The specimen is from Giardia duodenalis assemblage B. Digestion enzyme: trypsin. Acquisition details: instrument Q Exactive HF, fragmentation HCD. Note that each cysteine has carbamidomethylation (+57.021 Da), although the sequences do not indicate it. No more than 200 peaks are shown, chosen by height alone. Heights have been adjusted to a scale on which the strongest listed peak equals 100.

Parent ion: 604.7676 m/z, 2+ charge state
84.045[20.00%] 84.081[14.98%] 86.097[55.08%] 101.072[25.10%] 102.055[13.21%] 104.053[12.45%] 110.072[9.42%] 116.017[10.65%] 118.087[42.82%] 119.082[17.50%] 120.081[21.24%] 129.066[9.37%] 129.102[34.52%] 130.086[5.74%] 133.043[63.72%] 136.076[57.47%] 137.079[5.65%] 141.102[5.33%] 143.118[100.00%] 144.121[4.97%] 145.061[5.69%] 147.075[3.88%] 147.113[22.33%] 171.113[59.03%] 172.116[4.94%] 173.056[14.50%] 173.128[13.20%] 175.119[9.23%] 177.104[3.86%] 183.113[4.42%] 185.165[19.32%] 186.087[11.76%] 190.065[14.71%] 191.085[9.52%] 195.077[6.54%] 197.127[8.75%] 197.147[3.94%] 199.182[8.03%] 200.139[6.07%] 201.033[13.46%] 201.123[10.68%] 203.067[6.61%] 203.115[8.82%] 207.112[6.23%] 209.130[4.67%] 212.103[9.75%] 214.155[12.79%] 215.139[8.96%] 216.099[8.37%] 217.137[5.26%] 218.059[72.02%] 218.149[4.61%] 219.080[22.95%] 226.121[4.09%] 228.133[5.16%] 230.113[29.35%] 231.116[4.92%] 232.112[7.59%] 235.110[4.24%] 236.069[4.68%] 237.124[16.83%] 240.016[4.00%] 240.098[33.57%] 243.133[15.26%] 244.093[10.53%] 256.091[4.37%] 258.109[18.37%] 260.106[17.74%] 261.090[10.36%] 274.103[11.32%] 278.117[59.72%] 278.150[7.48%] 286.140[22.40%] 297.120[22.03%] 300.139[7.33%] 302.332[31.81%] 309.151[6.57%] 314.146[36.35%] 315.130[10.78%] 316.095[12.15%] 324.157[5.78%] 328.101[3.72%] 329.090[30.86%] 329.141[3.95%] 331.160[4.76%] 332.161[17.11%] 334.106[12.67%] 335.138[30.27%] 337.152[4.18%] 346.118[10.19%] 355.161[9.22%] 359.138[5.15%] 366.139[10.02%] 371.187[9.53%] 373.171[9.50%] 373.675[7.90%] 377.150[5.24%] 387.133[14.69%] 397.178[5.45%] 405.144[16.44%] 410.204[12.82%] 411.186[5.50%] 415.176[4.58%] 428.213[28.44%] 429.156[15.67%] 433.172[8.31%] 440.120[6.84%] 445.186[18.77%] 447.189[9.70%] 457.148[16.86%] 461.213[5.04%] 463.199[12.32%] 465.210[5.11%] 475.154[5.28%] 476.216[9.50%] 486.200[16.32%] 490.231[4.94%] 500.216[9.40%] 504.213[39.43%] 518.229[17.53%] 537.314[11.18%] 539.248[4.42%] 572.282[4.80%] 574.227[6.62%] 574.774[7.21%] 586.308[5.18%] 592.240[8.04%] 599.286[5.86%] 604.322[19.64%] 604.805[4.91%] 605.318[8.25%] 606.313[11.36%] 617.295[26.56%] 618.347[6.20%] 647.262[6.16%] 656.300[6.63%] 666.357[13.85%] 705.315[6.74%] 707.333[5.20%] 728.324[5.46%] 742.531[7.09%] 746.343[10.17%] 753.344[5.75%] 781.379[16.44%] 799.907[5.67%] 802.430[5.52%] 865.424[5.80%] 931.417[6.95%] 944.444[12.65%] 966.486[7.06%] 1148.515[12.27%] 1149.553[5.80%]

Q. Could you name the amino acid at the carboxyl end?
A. V = valine.

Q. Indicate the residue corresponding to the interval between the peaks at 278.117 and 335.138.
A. Here the gap is 57.021, a match for glycine (G) with its residue mass of 57.021.

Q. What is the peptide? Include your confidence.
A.
* VADSMIEQGCV [very high]

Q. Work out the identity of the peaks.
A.
Imm-E-H2O 84.045
Imm-L/I 86.097
Imm-Q 101.072
Imm-E 102.055
Imm-M 104.053
y1 118.087
Imm-C(cam) 133.043
a2 143.118
a2 isotope 144.121
b2 171.113
b2 isotope 172.116
internal-ADS-H2O 256.091
y2-H2O 260.106
internal-ADS 274.103
y2 278.117
b3 286.140
internal-EQG-H2O 297.120
internal-EQG 315.130
internal-DSM-H2O 316.095
internal-SMI 332.161
internal-DSM 334.106
y3 335.138
internal-QGC 346.118
b4-H2O 355.161
b4 373.171
internal-ADSM 405.144
internal-IEQG 428.213
y4-H2O 445.186
internal-DSMI 447.189
y4 463.199
a5 476.216
b5-H2O 486.200
b5 504.213
y5-H2O 574.227
y5 592.240
b6-H2O 599.286
b6 617.295
y6 705.315
b7-H2O 728.324
b7 746.343
b9 931.417